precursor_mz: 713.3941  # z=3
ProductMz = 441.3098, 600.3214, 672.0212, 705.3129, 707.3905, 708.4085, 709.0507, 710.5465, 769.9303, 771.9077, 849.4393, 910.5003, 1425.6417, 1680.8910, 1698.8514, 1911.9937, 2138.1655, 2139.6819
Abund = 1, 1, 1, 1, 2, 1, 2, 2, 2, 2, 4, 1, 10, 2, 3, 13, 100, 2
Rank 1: LIK[+86.0368]GVIVDKDFSHPQMPK
Assignment confidence: 40%
Precursor neutral mass: 2137.160 Da
Annotated peaks:
* 600.3214 = y5
* 849.4393 = y15++
* 1911.9937 = y16
* 441.3098 = b3
* 769.9303 = b13++
* 707.3905 = p-H2O+++
* 2138.1655 = p

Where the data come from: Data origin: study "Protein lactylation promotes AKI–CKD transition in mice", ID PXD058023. Organism(s): Mus musculus. The sample: material: kidney. The proteins were cleaved with trypsin. What were the spectra measured on? timsTOF Pro. Multiply charged fragments may be listed at their singly charged m/z, since the data were charge-deconvoluted.